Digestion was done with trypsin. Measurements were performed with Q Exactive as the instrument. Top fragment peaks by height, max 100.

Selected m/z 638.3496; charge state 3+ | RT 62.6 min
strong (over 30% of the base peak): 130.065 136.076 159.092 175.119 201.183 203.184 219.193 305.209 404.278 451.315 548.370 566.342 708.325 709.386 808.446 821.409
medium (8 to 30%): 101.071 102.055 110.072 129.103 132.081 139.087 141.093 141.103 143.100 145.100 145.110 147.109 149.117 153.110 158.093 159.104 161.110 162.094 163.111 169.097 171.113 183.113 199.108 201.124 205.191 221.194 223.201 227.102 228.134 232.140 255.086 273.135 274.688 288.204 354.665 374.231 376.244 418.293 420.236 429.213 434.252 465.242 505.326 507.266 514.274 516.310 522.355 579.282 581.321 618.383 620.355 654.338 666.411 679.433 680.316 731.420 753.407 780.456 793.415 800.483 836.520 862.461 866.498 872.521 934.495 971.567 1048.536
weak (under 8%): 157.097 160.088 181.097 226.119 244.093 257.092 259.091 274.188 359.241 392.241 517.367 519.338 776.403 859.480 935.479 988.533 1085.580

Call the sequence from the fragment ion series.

Since the precursor at m/z 638.3496 has charge 3+, its neutral mass is 1912.027 Da.

y series from the C-terminal end, starting value H2O + H+ (19.018):
y1 451.315: +432.297 = K(+304.21)
y2 566.342: +115.027 = D
y3 679.433: +113.091 = L/I
Difference between MH+ and the last y ion: 1233.60 = a gap (residues unknown)

Reading from the N-terminal end, the b series starts at a proton (1.007):
b1 465.242: +464.235 = C(+57.02) with the terminal +304.21
b2 579.282: +114.040 = N
b3 708.325: +129.043 = E
b4 821.409: +113.084 = L/I
b5 934.495: +113.086 = L/I
b6 1048.536: +114.041 = N

From b 1048.536, y 679.433 and the neutral mass: 186.07 = W

Sequence matched: [+304.2054]-C[+57.0215]NEIINWLDK[+304.2054] (theoretical mass 1912.034 Da). These steps cannot tell L from I.

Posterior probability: 0.99
Peak identities: [(451.315, "y1"), (566.342, "y2"), (679.433, "y3"), (465.242, "b1"), (579.282, "b2"), (708.325, "b3"), (821.409, "b4"), (934.495, "b5"), (1048.536, "b6"), (793.415, "a4"), (102.055, "imm(E)"), (159.092, "imm(W)"), (305.209, "cleaved tag")]
Probably co-isolated: [+304.2054]-SLPEVPETIELEVR (3+, m/z 639.03): y1 175.119, y2 274.188, b2 505.326, y4 516.310, b4 731.420, y7 859.480, y8 988.533, y9 1085.580